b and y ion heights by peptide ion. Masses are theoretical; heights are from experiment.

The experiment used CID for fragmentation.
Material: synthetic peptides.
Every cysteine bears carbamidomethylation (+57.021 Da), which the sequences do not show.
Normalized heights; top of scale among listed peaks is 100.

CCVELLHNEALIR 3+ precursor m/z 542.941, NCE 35
mz:175.119, h:3, label:y1
mz:201.147, h:1, label:y3^2
mz:288.203, h:3, label:y2
mz:301.187, h:2, label:y5^2
mz:321.069, h:14, label:b2
mz:358.208, h:2, label:y6^2
mz:401.287, h:17, label:y3
mz:420.137, h:9, label:b3
mz:426.738, h:43, label:y7^2
mz:456.707, h:12, label:b7^2
mz:472.324, h:15, label:y4
mz:483.280, h:13, label:y8^2
mz:513.728, h:6, label:b8^2
mz:539.822, h:1, label:y9^2
mz:549.180, h:3, label:b4
mz:578.250, h:4, label:b9^2
mz:601.367, h:12, label:y5
mz:604.343, h:26, label:y10^2
mz:613.768, h:3, label:b10^2
mz:653.878, h:100, label:y11^2
mz:662.264, h:6, label:b5
mz:670.310, h:1, label:b11^2
mz:715.410, h:31, label:y6
mz:733.893, h:15, label:y12^2
mz:775.348, h:6, label:b6
mz:852.469, h:9, label:y7
mz:912.407, h:1, label:b7
mz:965.553, h:2, label:y8
mz:1026.450, h:1, label:b8
mz:1078.637, h:1, label:y9
mz:1155.492, h:1, label:b9
mz:1207.679, h:1, label:y10
mz:1226.529, h:1, label:b10
mz:1339.613, h:1, label:b11

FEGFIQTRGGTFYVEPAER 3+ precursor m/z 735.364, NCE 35
mz:236.629, h:4, label:y4^2
mz:277.118, h:29, label:b2
mz:304.162, h:2, label:y2
mz:334.140, h:11, label:b3
mz:375.199, h:5, label:y3
mz:432.217, h:6, label:y7^2
mz:472.251, h:88, label:y4
mz:481.208, h:22, label:b4
mz:490.253, h:4, label:b8^2
mz:505.751, h:9, label:y8^2
mz:518.764, h:3, label:b9^2
mz:556.275, h:3, label:y9^2
mz:594.292, h:22, label:b5
mz:597.799, h:17, label:b11^2
mz:601.294, h:94, label:y5
mz:613.296, h:10, label:y11^2
mz:671.333, h:58, label:b12^2
mz:691.347, h:5, label:y12^2
mz:700.362, h:90, label:y6
mz:722.351, h:21, label:b6
mz:752.865, h:38, label:b13^2
mz:802.399, h:43, label:b14^2
mz:805.900, h:75, label:y14^2
mz:823.398, h:2, label:b7
mz:863.426, h:100, label:y7
mz:866.920, h:47, label:b15^2
mz:935.976, h:12, label:y16^2
mz:950.965, h:8, label:b17^2
mz:979.500, h:7, label:b8
mz:1010.494, h:19, label:y8
mz:1029.008, h:4, label:y18^2
mz:1093.542, h:6, label:b10
mz:1111.542, h:4, label:y9
mz:1168.563, h:1, label:y10
mz:1194.590, h:14, label:b11
mz:1225.585, h:6, label:y11
mz:1341.659, h:7, label:b12
mz:1504.722, h:2, label:b13
mz:1603.790, h:1, label:b14
mz:1732.833, h:1, label:b15

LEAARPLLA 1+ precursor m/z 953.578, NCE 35
mz:314.171, h:4, label:b3
mz:316.223, h:1, label:y3
mz:385.208, h:2, label:b4
mz:413.276, h:8, label:y4
mz:541.309, h:39, label:b5
mz:569.377, h:2, label:y5
mz:638.362, h:1, label:b6
mz:640.414, h:6, label:y6
mz:711.451, h:100, label:y7
mz:751.446, h:7, label:b7
mz:840.494, h:1, label:y8
mz:864.530, h:32, label:b8

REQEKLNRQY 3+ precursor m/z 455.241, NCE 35
mz:182.081, h:9, label:y1
mz:272.130, h:1, label:b4^2
mz:286.151, h:15, label:b2
mz:290.646, h:2, label:y4^2
mz:310.140, h:9, label:y2
mz:336.177, h:4, label:b5^2
mz:347.188, h:17, label:y5^2
mz:392.719, h:51, label:b6^2
mz:411.235, h:26, label:y6^2
mz:414.210, h:30, label:b3
mz:449.741, h:79, label:b7^2
mz:466.241, h:13, label:y3
mz:475.756, h:1, label:y7^2
mz:527.791, h:20, label:b8^2
mz:539.786, h:7, label:y8^2
mz:543.252, h:73, label:b4
mz:580.284, h:100, label:y4
mz:591.821, h:26, label:b9^2
mz:604.307, h:4, label:y9^2
mz:671.347, h:43, label:b5
mz:693.368, h:75, label:y5
mz:784.431, h:1, label:b6
mz:821.463, h:3, label:y6
mz:950.505, h:1, label:y7

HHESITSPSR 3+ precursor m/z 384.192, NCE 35
mz:138.066, h:1, label:b2^2
mz:175.119, h:1, label:y1
mz:180.106, h:16, label:y3^2
mz:223.622, h:25, label:y4^2
mz:246.104, h:8, label:b4^2
mz:262.151, h:7, label:y2
mz:274.145, h:34, label:y5^2
mz:275.125, h:6, label:b2
mz:302.646, h:41, label:b5^2
mz:330.687, h:6, label:y6^2
mz:353.169, h:100, label:b6^2
mz:359.204, h:87, label:y3
mz:396.685, h:18, label:b7^2
mz:404.168, h:2, label:b3
mz:445.212, h:1, label:b8^2
mz:446.236, h:72, label:y4
mz:488.728, h:1, label:b9^2
mz:491.200, h:42, label:b4
mz:547.283, h:81, label:y5
mz:604.284, h:40, label:b5
mz:660.367, h:2, label:y6
mz:705.331, h:8, label:b6
mz:747.400, h:1, label:y7
mz:792.363, h:2, label:b7

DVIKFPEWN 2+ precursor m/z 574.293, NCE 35
mz:215.103, h:60, label:b2
mz:302.179, h:15, label:b5^2
mz:319.140, h:14, label:y2
mz:328.187, h:48, label:b3
mz:415.226, h:1, label:b7^2
mz:448.183, h:3, label:y3
mz:456.282, h:29, label:b4
mz:467.245, h:33, label:y7^2
mz:508.266, h:25, label:b8^2
mz:516.779, h:3, label:y8^2
mz:545.235, h:44, label:y4
mz:603.350, h:44, label:b5
mz:692.304, h:66, label:y5
mz:700.403, h:6, label:b6
mz:820.399, h:69, label:y6
mz:829.445, h:46, label:b7
mz:933.483, h:100, label:y7
mz:1015.525, h:33, label:b8
mz:1032.551, h:1, label:y8

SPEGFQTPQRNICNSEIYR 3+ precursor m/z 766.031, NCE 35
mz:226.137, h:1, label:y3^2
mz:314.135, h:4, label:b3
mz:334.174, h:1, label:y5^2
mz:338.182, h:3, label:y2
mz:371.156, h:3, label:b4
mz:391.196, h:1, label:y6^2
mz:451.266, h:5, label:y3
mz:471.211, h:2, label:y7^2
mz:518.225, h:9, label:b5
mz:527.753, h:3, label:y8^2
mz:564.775, h:2, label:b10^2
mz:580.309, h:3, label:y4
mz:621.797, h:5, label:b11^2
mz:646.283, h:8, label:b6
mz:662.825, h:9, label:y10^2
mz:667.341, h:6, label:y5
mz:678.339, h:14, label:b12^2
mz:726.854, h:4, label:y11^2
mz:747.331, h:8, label:b7
mz:758.354, h:10, label:b13^2
mz:775.381, h:60, label:y12^2
mz:781.384, h:10, label:y6
mz:815.376, h:1, label:b14^2
mz:825.904, h:58, label:y13^2
mz:844.384, h:1, label:b8
mz:889.934, h:61, label:y14^2
mz:923.413, h:5, label:b16^2
mz:941.415, h:27, label:y7
mz:963.468, h:29, label:y15^2
mz:972.442, h:2, label:b9
mz:979.955, h:1, label:b17^2
mz:991.979, h:100, label:y16^2
mz:1054.499, h:4, label:y8
mz:1056.500, h:52, label:y17^2
mz:1061.487, h:2, label:b18^2
mz:1105.026, h:1, label:y18^2
mz:1128.543, h:1, label:b10
mz:1168.542, h:3, label:y9
mz:1242.586, h:1, label:b11
mz:1324.643, h:1, label:y10
mz:1355.670, h:1, label:b12

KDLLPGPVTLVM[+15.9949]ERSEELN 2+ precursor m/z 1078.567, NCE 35
mz:357.213, h:14, label:b3
mz:375.187, h:1, label:y3
mz:461.274, h:1, label:b9^2
mz:470.297, h:51, label:b4
mz:504.230, h:1, label:y4
mz:567.350, h:5, label:b5
mz:591.262, h:4, label:y5
mz:618.300, h:1, label:y10^2
mz:624.372, h:6, label:b6
mz:705.389, h:8, label:b13^2
mz:718.359, h:2, label:y12^2
mz:721.424, h:16, label:b7
mz:747.363, h:16, label:y6
mz:766.885, h:4, label:y13^2
mz:783.440, h:4, label:b14^2
mz:795.396, h:2, label:y14^2
mz:820.493, h:14, label:b8
mz:826.956, h:8, label:b15^2
mz:843.922, h:88, label:y15^2
mz:876.406, h:10, label:y7
mz:891.477, h:35, label:b16^2
mz:900.464, h:24, label:y16^2
mz:921.540, h:8, label:b9
mz:955.998, h:49, label:b17^2
mz:957.006, h:30, label:y17^2
mz:1012.540, h:100, label:b18^2
mz:1014.520, h:15, label:y18^2
mz:1023.441, h:17, label:y8
mz:1034.625, h:24, label:b10

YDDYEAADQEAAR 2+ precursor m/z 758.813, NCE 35
mz:246.156, h:4, label:y2
mz:279.098, h:5, label:b2
mz:317.193, h:8, label:y3
mz:345.164, h:1, label:y6^2
mz:380.683, h:1, label:y7^2
mz:394.124, h:20, label:b3
mz:416.201, h:1, label:y8^2
mz:446.236, h:12, label:y4
mz:557.188, h:13, label:b4
mz:562.254, h:1, label:y10^2
mz:574.294, h:34, label:y5
mz:619.768, h:3, label:y11^2
mz:677.281, h:1, label:y12^2
mz:686.230, h:25, label:b5
mz:689.321, h:61, label:y6
mz:757.268, h:1, label:b6
mz:760.358, h:12, label:y7
mz:828.305, h:19, label:b7
mz:831.396, h:100, label:y8
mz:943.332, h:14, label:b8
mz:960.438, h:51, label:y9
mz:1071.390, h:7, label:b9
mz:1123.501, h:11, label:y10
mz:1200.433, h:7, label:b10
mz:1238.528, h:12, label:y11
mz:1271.470, h:6, label:b11
mz:1342.507, h:6, label:b12
mz:1353.555, h:1, label:y12